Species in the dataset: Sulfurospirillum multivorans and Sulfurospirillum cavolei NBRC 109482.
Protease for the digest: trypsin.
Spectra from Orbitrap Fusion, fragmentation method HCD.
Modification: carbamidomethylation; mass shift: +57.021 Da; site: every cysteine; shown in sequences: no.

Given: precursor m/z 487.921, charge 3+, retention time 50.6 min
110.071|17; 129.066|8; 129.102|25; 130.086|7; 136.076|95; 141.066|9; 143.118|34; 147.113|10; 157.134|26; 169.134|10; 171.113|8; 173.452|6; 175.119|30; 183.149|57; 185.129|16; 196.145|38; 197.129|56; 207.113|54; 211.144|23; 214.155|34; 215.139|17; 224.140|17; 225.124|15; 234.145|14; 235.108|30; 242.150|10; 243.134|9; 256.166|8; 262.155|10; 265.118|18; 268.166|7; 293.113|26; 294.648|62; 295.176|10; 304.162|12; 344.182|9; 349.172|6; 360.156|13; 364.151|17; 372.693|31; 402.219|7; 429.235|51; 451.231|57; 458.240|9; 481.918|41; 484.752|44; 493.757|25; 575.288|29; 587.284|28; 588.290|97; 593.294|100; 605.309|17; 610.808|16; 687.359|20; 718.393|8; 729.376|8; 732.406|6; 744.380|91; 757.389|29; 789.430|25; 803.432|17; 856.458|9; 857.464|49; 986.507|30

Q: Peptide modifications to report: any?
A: No, nothing to report.

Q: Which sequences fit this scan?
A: QLAYELGVHFER
Match confidence: 99%

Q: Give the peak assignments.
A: 110.071 = immonium H, 136.076 = immonium Y, 143.118 = internal LG-CO, 171.113 = internal LG, 175.119 = y1, 207.113 = internal AY-CO, 214.155 = a2, 215.139 = internal EL-CO, 224.140 = b2-H2O, 225.124 = b2-NH3, 235.108 = internal AY, 242.150 = b2, 243.134 = internal EL, 265.118 = internal YE-CO, 293.113 = internal YE, 294.648 = y4 2+, 295.176 = b3-H2O, 304.162 = y2, 344.182 = y5 2+, 364.151 = internal AYE, 372.693 = y6 2+, 429.235 = y7 2+, 451.231 = y3, 458.240 = b4-H2O, 481.918 = precursor-H2O 3+, 484.752 = y8-H2O 2+, 493.757 = y8 2+, 575.288 = y9 2+, 587.284 = b5-H2O, 588.290 = y4, 610.808 = y10 2+, 687.359 = y5, 744.380 = y6, 757.389 = b7-H2O, 856.458 = b8-H2O, 857.464 = y7, 986.507 = y8
Likely interfering peptide: AIALGMLER (2+, m/z 487.28): 185.129 = b2, 256.166 = b3, 605.309 = y5, 718.393 = y6, 789.430 = y7